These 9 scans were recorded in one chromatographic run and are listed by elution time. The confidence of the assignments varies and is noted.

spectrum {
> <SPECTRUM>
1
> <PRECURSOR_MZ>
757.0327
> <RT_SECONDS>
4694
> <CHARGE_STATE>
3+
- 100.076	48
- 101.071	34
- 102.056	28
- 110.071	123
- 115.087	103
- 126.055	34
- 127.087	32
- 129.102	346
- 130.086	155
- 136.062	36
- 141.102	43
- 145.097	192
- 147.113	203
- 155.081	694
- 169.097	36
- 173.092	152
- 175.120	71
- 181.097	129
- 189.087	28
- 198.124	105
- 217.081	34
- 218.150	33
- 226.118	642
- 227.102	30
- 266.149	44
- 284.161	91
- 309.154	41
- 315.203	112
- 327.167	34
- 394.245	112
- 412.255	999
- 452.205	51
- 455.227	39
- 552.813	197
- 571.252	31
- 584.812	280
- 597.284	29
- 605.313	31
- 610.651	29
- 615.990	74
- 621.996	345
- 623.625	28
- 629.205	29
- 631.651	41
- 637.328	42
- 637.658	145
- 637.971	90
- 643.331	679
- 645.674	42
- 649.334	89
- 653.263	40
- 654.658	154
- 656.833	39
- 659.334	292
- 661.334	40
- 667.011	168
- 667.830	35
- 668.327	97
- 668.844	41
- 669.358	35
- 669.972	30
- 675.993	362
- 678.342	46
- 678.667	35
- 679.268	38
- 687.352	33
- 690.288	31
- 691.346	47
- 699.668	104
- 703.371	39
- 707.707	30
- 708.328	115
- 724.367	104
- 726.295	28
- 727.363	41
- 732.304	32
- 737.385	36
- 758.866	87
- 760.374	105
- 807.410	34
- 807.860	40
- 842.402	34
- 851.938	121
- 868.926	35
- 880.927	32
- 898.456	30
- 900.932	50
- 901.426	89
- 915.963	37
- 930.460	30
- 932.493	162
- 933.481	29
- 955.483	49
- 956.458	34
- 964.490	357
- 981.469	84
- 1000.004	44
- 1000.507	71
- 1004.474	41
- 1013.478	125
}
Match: ATAPQTQHVS(+79.97)PM(+15.99)RQVEPPAK 99%
Explained intensity: 57%
Bonds covered: 8 of 19
Protein match: Elongation factor 1-delta (EEF1D, P29692)
Peak assignments: 101.07: Imm-Q, 102.06: Imm-E, 110.07: Imm-H, 129.10: y1-H2O, 130.09: y1-NH3, 141.10: int. AP-CO, 145.10: a2, 147.11: y1, 155.08: b2-H2O, 169.10: int. AP, 173.09: b2, 218.15: y2, 226.12: b3-H2O, 227.10: int. EP, 266.15: int. PPA, 309.15: int. PQT-H2O, 315.20: y3, 327.17: int. PQT, 394.25: y4-H2O, 412.26: y4, 455.23: int. PQTQ, 552.81: y10-CH4SO 2+, 584.81: y10 2+, 675.99: y17 3+, 699.67: y18 3+, 724.37: prec-H3PO4 3+, 737.39: y13-H3PO4 2+, 851.94: y15-H3PO4 2+, 868.93: y15-CH4SO 2+, 900.93: y15 2+, 901.43: y15 2+ isotope, 915.96: y16-H3PO4 2+, 964.49: y17-H3PO4 2+, 1000.00: y18-H3PO4 2+, 1000.51: y18-H3PO4 2+ isotope, 1004.47: y17-H2O 2+, 1013.48: y17 2+

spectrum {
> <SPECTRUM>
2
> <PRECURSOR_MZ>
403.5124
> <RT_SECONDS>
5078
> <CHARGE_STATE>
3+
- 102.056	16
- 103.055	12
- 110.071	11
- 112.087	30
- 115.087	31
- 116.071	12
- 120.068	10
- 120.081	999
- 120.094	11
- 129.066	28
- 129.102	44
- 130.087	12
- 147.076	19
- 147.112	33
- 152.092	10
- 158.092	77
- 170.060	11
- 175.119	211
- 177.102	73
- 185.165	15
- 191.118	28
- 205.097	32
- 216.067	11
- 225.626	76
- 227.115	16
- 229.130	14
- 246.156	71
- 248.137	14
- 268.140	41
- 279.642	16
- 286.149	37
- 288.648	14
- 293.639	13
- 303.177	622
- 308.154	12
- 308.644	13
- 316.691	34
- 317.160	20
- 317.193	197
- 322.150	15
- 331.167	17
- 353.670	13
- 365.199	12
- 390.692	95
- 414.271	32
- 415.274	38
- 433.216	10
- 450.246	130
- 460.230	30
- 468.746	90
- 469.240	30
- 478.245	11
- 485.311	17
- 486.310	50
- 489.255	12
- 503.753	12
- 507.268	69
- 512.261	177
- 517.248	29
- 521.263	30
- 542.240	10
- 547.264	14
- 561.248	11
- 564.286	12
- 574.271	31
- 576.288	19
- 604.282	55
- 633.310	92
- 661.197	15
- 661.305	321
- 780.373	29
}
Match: SSRFS(+79.97)GGFGAR 99%
Explained intensity: 77%
Bonds covered: 8 of 10
Protein match: ATP-dependent RNA helicase DDX3X (DDX3X, O00571)
Peak assignments: 112.09: Imm-R-NH3, 120.08: Imm-F, 129.07: int. GA, 147.08: a2, 152.09: y3 2+, 158.09: y1-NH3, 175.12: y1, 177.10: int. GF-CO, 205.10: int. GF, 225.63: y4 2+, 229.13: y2-NH3, 246.16: y2, 286.15: y3-NH3, 303.18: y3, 317.16: y7-H3PO4 2+, 390.69: y8-H3PO4 2+, 433.22: y4-NH3, 450.25: y4, 460.23: b4-H2O, 468.75: y9-H3PO4 2+, 478.25: b4, 507.27: y5, 512.26: y10-H3PO4 2+, 547.26: b5-H3PO4, 561.25: y10 2+, 564.29: y6, 604.28: b6-H3PO4, 633.31: y7-H3PO4, 661.31: b7-H3PO4, 780.37: y8-H3PO4

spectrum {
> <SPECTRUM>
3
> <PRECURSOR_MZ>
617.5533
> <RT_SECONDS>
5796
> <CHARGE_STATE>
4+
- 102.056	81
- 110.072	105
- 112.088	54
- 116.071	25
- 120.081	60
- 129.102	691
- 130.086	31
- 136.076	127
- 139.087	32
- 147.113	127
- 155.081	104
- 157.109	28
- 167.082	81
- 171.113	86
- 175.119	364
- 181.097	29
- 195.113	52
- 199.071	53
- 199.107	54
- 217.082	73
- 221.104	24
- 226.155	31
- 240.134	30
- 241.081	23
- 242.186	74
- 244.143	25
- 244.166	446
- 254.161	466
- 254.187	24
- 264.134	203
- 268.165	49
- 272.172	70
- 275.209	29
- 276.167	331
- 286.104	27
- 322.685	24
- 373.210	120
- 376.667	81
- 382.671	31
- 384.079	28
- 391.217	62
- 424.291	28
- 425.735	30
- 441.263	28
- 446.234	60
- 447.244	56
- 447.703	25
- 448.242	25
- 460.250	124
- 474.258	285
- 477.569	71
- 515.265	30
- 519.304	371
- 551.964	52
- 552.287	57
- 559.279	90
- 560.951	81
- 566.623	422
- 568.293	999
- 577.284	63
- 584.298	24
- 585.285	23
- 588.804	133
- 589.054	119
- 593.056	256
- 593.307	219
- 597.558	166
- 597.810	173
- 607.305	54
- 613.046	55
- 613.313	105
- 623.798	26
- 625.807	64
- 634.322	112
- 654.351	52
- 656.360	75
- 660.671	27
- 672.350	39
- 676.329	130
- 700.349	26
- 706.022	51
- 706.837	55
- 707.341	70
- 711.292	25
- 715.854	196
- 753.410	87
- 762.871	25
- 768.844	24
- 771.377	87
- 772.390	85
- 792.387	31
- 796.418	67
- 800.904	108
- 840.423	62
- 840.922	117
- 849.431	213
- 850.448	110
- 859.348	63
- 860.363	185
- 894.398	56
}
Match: RPHT(+79.97)PTPGIYMGRPTYGSSRR 75% or RPHTPT(+79.97)PGIYMGRPTYGSSRR 15%
Localization is not certain.
Protein match: Transformer-2 protein homolog beta (TRA2B, P62995)
Peak assignments for the leading candidate: 110.07: Imm-H, 112.09: Imm-R-NH3, 136.08: Imm-Y, 157.11: y1-H2O, 175.12: y1, 244.14: y4-H2O 2+, 254.16: b2, 268.17: int. PGI, 373.21: b3-H2O, 376.67: b6-H2O 2+, 391.22: b3, 474.26: b4-H3PO4, 477.57: y12 3+, 515.27: y13 3+, 566.62: y15 3+, 593.06: prec-H3PO4 4+, 593.31: prec-H3PO4 4+ isotope, 613.05: prec-H2O 4+, 625.81: y11-NH3 2+, 634.32: y11 2+, 707.34: y12-NH3 2+, 715.85: y12 2+, 772.39: y13 2+, 792.39: y14-NH3 2+, 800.90: y14 2+, 840.42: y15-H2O 2+, 840.92: y15-NH3 2+, 849.43: y15 2+

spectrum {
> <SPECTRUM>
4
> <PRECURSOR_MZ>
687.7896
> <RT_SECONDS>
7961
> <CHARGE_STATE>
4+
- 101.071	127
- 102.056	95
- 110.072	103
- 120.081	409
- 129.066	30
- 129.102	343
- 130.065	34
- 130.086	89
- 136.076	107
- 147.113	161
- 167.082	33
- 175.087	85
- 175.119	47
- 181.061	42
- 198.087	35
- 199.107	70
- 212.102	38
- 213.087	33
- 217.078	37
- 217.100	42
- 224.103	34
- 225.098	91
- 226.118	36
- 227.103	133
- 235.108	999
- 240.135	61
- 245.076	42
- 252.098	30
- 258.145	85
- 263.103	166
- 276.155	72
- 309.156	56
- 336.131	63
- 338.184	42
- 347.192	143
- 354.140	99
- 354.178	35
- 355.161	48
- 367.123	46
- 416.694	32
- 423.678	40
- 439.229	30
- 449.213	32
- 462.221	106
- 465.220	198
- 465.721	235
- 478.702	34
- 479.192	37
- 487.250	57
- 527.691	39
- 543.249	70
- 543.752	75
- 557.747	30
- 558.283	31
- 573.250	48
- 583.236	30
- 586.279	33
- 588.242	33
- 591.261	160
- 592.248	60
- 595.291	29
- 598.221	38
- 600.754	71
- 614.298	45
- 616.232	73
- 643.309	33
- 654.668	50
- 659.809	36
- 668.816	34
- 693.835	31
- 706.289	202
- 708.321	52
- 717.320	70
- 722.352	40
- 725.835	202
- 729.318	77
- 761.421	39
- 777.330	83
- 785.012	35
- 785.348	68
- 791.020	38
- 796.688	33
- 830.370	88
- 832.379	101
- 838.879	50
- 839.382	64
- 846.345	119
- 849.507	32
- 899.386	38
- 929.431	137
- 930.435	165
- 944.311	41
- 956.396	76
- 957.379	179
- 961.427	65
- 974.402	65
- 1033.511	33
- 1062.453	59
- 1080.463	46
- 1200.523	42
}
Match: DFESHITSYKQNPEQS(+79.97)ADEDAEK 99%
Explained intensity: 65%
Bonds covered: 16 of 22
Peak assignments: 101.07: Imm-Q, 102.06: Imm-E, 110.07: Imm-H, 120.08: Imm-F, 129.10: y1-H2O, 130.09: y1-NH3, 136.08: Imm-Y, 147.11: y1, 199.11: int. PE-CO, 212.10: int. NP, 225.10: int. SH, 227.10: int. PE, 235.11: a2, 245.08: int. DE, 258.15: y2-H2O, 263.10: b2, 276.16: y2, 336.13: int. ESH-H2O, 338.18: int. SHI, 347.19: y3, 354.14: int. ESH, 355.16: int. PEQ, 423.68: y8-H3PO4 2+, 439.23: int. SHIT, 462.22: y4, 527.69: y9-H2O 2+, 573.25: y5-H2O, 588.24: a5, 591.26: y5, 598.22: b5-H2O, 600.75: y11-H3PO4 2+, 616.23: b5, 659.81: b11-H2O 2+, 668.82: b11 2+, 706.29: y6, 717.32: b12-NH3 2+, 725.84: b12 2+, 729.32: b6, 777.33: y7, 830.37: b7, 838.88: b14 2+, 839.38: b14 2+ isotope, 846.35: y8-H3PO4, 899.39: b8-H2O, 944.31: y8, 961.43: y17-H3PO4 2+, 974.40: y9-H3PO4, 1062.45: b9-H2O, 1080.46: b9

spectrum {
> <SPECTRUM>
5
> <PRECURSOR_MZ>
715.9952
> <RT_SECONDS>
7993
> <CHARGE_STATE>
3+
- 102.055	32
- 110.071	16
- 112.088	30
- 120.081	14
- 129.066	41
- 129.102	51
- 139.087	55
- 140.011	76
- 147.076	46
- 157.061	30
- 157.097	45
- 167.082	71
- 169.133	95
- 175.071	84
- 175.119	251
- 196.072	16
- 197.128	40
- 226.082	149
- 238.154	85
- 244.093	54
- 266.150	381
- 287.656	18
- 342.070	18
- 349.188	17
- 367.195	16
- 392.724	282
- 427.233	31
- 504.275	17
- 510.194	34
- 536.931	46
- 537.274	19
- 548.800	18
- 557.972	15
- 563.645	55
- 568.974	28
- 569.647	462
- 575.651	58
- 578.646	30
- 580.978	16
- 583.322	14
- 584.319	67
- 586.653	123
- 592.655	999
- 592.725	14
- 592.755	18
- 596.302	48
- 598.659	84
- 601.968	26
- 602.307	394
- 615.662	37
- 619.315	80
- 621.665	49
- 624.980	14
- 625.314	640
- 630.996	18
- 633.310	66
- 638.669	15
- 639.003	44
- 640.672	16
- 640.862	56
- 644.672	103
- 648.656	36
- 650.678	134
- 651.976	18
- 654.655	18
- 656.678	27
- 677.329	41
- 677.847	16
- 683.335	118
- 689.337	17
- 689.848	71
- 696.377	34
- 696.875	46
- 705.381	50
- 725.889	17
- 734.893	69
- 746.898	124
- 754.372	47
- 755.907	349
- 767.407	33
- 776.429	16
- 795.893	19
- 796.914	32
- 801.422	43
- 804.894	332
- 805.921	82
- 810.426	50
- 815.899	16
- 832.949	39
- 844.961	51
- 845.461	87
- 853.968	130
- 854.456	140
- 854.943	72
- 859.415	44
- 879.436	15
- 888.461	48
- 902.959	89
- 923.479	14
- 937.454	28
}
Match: SSS(+79.97)PVTELASRS(+79.97)PIRQDR 85% or SSS(+79.97)PVTELAS(+79.97)RSPIRQDR 5%
Localization is not certain.
Explained intensity: 33%
Bonds covered: 9 of 17
Protein match: Serine/arginine repetitive matrix protein 2 (SRRM2, Q9UQ35)
Peak assignments for the leading candidate: 102.06: Imm-E, 112.09: Imm-R-NH3, 147.08: a2, 157.06: b2-H2O, 175.07: b2, 175.12: y1, 244.09: b3-H3PO4, 287.66: y4 2+, 342.07: b3, 392.72: y6 2+, 427.23: y7-H3PO4 2+, 548.80: y9-H3PO4 2+, 584.32: y10-H3PO4 2+, 602.31: y15 3+, 633.31: y10 2+, 640.86: y11-H3PO4 2+, 683.34: prec-H3PO4 3+, 689.85: y11 2+, 705.38: y12-H3PO4 2+, 754.37: y12 2+, 755.91: y13-H3PO4 2+, 767.41: y6-NH3, 795.89: y13-H2O 2+, 804.89: y13 2+, 815.90: b15-H3PO4 2+, 853.97: y15-H3PO4 2+, 902.96: y15 2+

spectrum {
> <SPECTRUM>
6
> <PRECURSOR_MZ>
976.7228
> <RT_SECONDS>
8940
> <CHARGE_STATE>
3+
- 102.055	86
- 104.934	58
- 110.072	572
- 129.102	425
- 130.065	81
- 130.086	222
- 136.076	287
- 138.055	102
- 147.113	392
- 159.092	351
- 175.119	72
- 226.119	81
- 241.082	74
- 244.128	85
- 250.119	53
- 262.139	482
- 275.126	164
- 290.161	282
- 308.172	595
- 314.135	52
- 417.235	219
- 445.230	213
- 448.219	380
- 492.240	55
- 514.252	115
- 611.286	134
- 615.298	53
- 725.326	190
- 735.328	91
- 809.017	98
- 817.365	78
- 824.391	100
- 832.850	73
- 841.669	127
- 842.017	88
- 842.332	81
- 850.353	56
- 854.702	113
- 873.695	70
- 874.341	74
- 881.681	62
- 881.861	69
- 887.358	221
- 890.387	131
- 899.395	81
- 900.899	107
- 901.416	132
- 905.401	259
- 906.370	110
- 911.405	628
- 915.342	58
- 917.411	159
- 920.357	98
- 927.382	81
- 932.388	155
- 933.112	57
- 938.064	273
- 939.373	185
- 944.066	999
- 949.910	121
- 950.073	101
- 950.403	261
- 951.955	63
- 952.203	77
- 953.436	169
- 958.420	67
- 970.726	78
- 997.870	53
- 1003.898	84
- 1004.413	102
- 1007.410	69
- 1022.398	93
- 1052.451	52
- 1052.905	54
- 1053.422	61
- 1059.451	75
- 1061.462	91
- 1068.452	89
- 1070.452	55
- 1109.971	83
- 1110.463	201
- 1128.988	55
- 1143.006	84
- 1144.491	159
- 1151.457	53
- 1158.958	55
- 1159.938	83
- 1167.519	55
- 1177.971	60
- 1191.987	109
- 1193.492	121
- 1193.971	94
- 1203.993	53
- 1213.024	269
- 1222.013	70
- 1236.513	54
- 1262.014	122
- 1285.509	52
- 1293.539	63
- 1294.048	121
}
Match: IGHHS(+79.97)TSDDSSAYRS(+79.97)VDEVNYWDK 25% or IGHHS(+79.97)TSDDSS(+79.97)AYRSVDEVNYWDK 25% or IGHHS(+79.97)TSDDS(+79.97)SAYRSVDEVNYWDK 20% or IGHHST(+79.97)SDDSSAYRS(+79.97)VDEVNYWDK 10%
Localization is not certain.
Peak assignments for the leading candidate: 102.06: Imm-E, 110.07: Imm-H, 129.10: y1-H2O, 130.09: y1-NH3, 136.08: Imm-Y, 147.11: y1, 159.09: Imm-W, 244.13: y2-H2O, 262.14: y2, 275.13: int. HH, 290.16: b3-H2O, 308.17: b3, 417.24: a4, 445.23: b4, 448.22: y3, 514.25: b5-H3PO4, 611.29: y4, 615.30: b6-H3PO4, 725.33: y5, 817.37: b8-H3PO4, 824.39: y6, 881.86: b16-H3PO4 2+, 900.90: y15-H3PO4 2+, 906.37: y14 2+, 915.34: b8, 932.39: b9-H3PO4, 939.37: b17-H3PO4 2+, 944.07: prec-H3PO4 3+, 949.91: y15 2+, 950.40: y15 2+ isotope, 953.44: y7, 958.42: y16-H3PO4 2+, 970.73: prec-H2O 3+, 1003.90: b18-H3PO4 2+, 1007.41: y16 2+, 1052.91: b18 2+, 1053.42: b19-H3PO4 2+, 1059.45: y18-H3PO4 2+, 1068.45: y8, 1109.97: y19-H3PO4 2+, 1110.46: b20-H3PO4 2+, 1158.96: y19 2+, 1167.52: y9, 1191.99: b21-H3PO4 2+, 1193.49: y20-H3PO4 2+, 1262.01: y21-H3PO4 2+

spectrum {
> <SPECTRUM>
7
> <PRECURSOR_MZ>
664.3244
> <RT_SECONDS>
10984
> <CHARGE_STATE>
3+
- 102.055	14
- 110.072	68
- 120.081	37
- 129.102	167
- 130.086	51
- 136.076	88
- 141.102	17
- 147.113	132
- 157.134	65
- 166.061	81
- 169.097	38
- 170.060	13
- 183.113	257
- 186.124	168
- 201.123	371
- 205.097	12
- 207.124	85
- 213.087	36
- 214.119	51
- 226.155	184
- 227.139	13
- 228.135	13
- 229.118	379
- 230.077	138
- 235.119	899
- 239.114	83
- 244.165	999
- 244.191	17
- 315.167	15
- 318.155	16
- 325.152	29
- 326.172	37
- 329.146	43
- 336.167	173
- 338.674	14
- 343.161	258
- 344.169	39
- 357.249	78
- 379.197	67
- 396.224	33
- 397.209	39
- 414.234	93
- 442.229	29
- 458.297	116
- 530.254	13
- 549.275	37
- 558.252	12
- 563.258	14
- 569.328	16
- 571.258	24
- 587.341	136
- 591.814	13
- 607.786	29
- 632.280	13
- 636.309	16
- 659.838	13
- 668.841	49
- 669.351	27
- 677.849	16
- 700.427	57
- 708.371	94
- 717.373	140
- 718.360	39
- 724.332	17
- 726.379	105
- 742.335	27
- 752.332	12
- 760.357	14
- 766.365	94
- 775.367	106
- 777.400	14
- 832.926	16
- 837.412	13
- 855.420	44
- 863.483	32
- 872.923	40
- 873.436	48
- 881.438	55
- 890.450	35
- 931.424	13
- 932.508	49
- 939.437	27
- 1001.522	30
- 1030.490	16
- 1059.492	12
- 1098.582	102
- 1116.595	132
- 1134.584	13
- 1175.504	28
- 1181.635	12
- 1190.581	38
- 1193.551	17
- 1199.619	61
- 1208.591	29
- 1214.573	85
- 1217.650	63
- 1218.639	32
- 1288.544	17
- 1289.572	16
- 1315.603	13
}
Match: LDNVPHTPSS(+79.97)YIETLPK 75% or LDNVPHTPS(+79.97)SYIETLPK 20%
Localization is not certain.
Protein match: Nucleosome assembly protein 1-like 4 (NAP1L4, Q99733)
Peak assignments for the leading candidate: 102.06: Imm-E, 110.07: Imm-H, 129.10: y1-H2O, 130.09: y1-NH3, 136.08: Imm-Y, 147.11: y1, 186.12: int. NV-CO, 201.12: a2, 207.12: int. PH-CO, 214.12: int. NV, 226.16: y2-H2O, 227.14: y2-NH3, 229.12: b2, 230.08: int. DN, 235.12: int. PH, 239.11: int. HT, 244.17: y2, 315.17: a3, 318.16: int. PHT-H2O, 325.15: b3-H2O, 329.15: int. DNV, 336.17: int. PHT, 338.67: b6 2+, 343.16: b3, 357.25: y3, 414.23: a4, 442.23: b4, 458.30: y4, 569.33: y5-H2O, 587.34: y5, 607.79: y10 2+, 677.85: y12-H3PO4 2+, 700.43: y6, 726.38: y13-H3PO4 2+, 760.36: b7-NH3, 766.37: y13-H2O 2+, 775.37: y13 2+, 832.93: y15-H3PO4 2+, 863.48: y7, 872.92: y15-H2O 2+, 890.45: y16-H3PO4 2+, 932.51: y8-H3PO4, 939.44: y16 2+, 1030.49: y8, 1116.60: y10-H3PO4, 1193.55: b11-H3PO4, 1214.57: y10, 1217.65: y11-H3PO4, 1315.60: y11

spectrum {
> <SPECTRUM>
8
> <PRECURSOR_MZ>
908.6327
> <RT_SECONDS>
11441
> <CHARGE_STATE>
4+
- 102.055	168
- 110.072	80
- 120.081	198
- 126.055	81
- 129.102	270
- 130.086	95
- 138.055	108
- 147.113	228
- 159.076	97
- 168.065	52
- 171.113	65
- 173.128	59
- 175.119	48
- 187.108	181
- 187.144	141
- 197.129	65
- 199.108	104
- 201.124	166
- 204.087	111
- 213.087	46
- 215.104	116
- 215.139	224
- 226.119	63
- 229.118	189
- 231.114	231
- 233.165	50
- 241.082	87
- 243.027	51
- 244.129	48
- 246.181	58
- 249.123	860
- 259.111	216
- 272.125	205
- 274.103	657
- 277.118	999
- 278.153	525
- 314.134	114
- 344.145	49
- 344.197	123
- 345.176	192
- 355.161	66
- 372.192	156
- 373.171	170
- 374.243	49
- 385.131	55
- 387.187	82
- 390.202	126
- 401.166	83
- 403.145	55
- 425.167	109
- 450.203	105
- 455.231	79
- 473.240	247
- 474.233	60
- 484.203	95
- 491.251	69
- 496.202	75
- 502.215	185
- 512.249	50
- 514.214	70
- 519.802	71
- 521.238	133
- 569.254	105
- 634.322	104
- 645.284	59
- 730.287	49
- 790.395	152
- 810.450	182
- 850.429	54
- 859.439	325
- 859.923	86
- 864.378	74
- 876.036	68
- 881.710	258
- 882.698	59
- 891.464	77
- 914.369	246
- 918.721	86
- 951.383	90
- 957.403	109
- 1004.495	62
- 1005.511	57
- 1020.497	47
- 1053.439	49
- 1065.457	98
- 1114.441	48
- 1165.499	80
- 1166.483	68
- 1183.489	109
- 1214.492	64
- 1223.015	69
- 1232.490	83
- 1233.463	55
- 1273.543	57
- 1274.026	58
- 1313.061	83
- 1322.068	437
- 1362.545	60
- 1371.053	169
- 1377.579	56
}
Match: EFITGDVEPTDAESEWHS(+79.97)ENEEEEKLAGDMK 85% or EFITGDVEPTDAES(+79.97)EWHSENEEEEKLAGDMK 10%
Localization is not certain.
Explained intensity: 67%
Bonds covered: 13 of 30
Protein match: Nucleosome assembly protein 1-like 4 (NAP1L4, Q99733)
Peak assignments for the leading candidate: 102.06: a1, 110.07: Imm-H, 120.08: Imm-F, 129.10: y1-H2O, 130.09: y1-NH3, 147.11: y1, 159.08: int. TG, 171.11: int. PT-CO, 187.11: int. DV-CO, 187.14: int. IT-CO, 197.13: int. IT-H2O, 199.11: int. PT, 201.12: int. VE-CO, 215.10: int. DV, 215.14: int. IT, 229.12: int. VE, 249.12: a2, 259.11: b2-H2O, 272.13: int. GDV, 274.10: int. TGD, 277.12: b2, 278.15: y2, 314.13: int. PTD, 344.15: int. DVE, 372.19: b3-H2O, 373.17: int. TGDV, 387.19: int. EEK, 390.20: b3, 401.17: int. GDVE, 403.15: int. DAES, 450.20: y4, 473.24: b4-H2O, 491.25: b4, 514.21: int. PTDAE, 521.24: y5, 634.32: y6, 645.28: b6-H2O, 864.38: y15-H3PO4 2+, 891.46: y8, 914.37: y23 3+, 1020.50: y9, 1065.46: y18-H3PO4 2+, 1114.44: y18 2+, 1165.50: y20-H3PO4 2+, 1214.49: y20 2+, 1223.02: y21-H3PO4 2+, 1233.46: b21-NH3 2+, 1273.54: y22-H3PO4 2+, 1322.07: y23-H3PO4 2+, 1362.55: y23-NH3 2+, 1371.05: y23 2+

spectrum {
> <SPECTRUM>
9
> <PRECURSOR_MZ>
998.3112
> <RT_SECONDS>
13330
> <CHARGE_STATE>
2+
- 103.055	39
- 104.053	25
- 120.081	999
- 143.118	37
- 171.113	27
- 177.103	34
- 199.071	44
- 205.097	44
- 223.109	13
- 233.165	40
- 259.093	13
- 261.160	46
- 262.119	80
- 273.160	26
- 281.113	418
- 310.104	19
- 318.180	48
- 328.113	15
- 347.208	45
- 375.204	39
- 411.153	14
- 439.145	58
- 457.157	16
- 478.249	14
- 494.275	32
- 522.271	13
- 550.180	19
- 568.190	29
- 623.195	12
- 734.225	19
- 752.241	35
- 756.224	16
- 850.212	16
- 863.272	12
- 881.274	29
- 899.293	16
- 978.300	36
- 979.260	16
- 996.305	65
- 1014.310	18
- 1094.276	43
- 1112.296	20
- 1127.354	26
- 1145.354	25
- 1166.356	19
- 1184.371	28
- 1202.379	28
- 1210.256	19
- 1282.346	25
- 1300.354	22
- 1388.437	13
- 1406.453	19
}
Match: EES(+79.97)EES(+79.97)DEDMGFGLFD 90%
Explained intensity: 69%
Bonds covered: 3 of 15
Peak assignments: 104.05: Imm-M, 120.08: Imm-F, 143.12: int. GL-CO, 171.11: int. GL, 177.10: int. GF-CO, 205.10: int. GF, 233.17: int. LF-CO, 259.09: b2, 261.16: int. LF, 262.12: int. GFG, 281.11: y2, 318.18: int. FGL, 328.11: b3-H3PO4, 375.20: int. GFGL, 457.16: b4-H3PO4, 1112.30: b9-H3PO4, 1210.26: b9, 1300.35: b11-H3PO4

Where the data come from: The biological material was derived from Homo sapiens. Phosphoproteomics of human multiple myeloma cell lines to study RAS-related signaling. Here two lines, MM.1S and AMO-1, are profiled in three biological replicates each, label-free. Recorded for this sample: health: multiple myeloma; strain: MM.1S; extract: phosphopeptide enrichment (Fe3+-IMAC). The sample was digested using trypsin. Instrument used: Q Exactive Plus. Fragmentation used: HCD.